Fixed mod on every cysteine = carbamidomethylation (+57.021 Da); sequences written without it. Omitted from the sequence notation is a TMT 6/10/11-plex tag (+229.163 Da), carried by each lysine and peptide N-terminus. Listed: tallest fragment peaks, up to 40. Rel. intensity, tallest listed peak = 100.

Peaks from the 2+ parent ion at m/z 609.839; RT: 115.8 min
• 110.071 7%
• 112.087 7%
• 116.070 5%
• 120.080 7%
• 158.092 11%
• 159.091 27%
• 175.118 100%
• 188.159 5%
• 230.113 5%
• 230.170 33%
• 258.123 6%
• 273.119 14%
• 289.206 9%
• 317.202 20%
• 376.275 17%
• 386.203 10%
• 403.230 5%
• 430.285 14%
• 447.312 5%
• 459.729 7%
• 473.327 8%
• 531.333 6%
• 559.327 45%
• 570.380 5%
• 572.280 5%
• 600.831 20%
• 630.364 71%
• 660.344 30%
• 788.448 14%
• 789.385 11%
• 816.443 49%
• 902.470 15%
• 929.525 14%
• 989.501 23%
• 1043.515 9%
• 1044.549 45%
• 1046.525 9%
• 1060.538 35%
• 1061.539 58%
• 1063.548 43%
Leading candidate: SLEAWLDR
P(correct): 99%
Chemical formula: C52[13C]4H88N13[15N]O16
Calculated mass: 1217.6607 Da
Explained intensity: 70%
From protein: 3-hydroxyanthranilate 3,4-dioxygenase (HAAO, A0ABI7XLV2)
Precursor neutral mass: 1217.663 Da
Termini: one end was not made by the enzyme
Residues the ladder does not order: none
Identified fragments:
| m/z | ion |
|---|---|
| 175.118 | y1 |
| 403.230 | y3 |
| 660.344 | y5 |
| 789.385 | y6 |
| 902.470 | y7 |
| 317.202 | b1 |
| 430.285 | b2 |
| 559.327 | b3 |
| 630.364 | b4 |
| 816.443 | b5 |
| 929.525 | b6 |
| 1044.549 | b7 |
| 158.092 | y1-NH3 |
| 273.119 | y2-NH3 |
| 386.203 | y3-NH3 |
| 572.280 | y4-NH3 |
| 289.206 | a1 |
| 531.333 | a3 |
| 788.448 | a5 |
| 600.831 | parent-H2O++ |
| 258.123 | int(AW) |
| 112.087 | immonium R-NH3 |
| 159.091 | immonium W |
| 230.170 | tag ion |

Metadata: This sample is of Felis catus origin. The sample: material: kidney cortex. The proteins were cleaved with trypsin. Analysis was carried out on Orbitrap Fusion Lumos.